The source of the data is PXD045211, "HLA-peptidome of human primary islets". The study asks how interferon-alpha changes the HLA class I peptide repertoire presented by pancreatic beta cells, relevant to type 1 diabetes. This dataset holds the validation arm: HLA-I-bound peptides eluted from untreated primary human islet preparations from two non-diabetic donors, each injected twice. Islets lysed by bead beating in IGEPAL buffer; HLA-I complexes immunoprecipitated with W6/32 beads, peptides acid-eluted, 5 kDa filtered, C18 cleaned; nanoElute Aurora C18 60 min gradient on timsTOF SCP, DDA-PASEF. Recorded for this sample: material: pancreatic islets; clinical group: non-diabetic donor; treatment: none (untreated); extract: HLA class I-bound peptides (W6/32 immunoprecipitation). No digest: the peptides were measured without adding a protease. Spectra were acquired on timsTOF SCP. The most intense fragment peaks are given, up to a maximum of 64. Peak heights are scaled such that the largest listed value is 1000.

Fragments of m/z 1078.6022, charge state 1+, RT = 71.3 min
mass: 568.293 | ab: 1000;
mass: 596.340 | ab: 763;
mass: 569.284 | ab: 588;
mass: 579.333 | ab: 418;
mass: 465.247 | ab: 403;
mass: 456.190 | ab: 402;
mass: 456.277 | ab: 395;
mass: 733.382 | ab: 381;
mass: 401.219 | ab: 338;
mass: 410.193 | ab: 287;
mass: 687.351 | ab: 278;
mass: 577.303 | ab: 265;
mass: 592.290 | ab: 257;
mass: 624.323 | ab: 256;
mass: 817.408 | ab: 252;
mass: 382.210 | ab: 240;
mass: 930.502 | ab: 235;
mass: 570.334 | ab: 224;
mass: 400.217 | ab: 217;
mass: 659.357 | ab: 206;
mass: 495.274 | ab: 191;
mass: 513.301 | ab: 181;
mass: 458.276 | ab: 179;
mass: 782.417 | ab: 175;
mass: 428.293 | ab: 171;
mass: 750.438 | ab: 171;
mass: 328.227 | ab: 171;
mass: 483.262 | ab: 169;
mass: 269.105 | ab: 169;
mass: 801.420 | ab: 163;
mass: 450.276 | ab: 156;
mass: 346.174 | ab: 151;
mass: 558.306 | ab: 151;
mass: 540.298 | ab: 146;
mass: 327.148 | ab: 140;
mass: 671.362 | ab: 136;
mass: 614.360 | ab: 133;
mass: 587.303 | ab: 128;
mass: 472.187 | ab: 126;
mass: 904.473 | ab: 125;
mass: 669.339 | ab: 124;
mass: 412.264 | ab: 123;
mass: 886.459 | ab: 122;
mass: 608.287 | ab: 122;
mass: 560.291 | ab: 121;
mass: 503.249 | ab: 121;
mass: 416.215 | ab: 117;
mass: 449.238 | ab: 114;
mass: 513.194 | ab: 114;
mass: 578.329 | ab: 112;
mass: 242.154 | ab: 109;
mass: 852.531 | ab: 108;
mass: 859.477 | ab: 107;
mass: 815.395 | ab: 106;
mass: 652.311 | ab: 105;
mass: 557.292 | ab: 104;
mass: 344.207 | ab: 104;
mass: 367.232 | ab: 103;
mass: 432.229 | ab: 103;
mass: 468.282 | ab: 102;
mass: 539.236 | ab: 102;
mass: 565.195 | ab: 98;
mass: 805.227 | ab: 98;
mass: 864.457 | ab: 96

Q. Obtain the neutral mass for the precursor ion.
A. A neutral mass of 1077.595 Da follows from (m/z − 1.00728) × 1.

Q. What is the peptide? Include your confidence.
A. TIIQGTWFL
Confidence in the match: 99%

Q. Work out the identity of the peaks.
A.
ion	m/z
b3	328.23
int(IQGT)	400.22
b4	456.28
y3	465.25
b5	513.30
b6-H2O	596.34
b6	614.36
b7-H2O	782.42
y7	864.46

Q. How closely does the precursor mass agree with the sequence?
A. The calculated m/z equals 1078.5932; accordingly, the error equals +8.4 ppm.

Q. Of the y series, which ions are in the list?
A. y3 and y7.

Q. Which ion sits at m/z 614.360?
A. Peak at m/z 614.360, assigned b6: the first 6 residues (TIIQGT), charge 1+.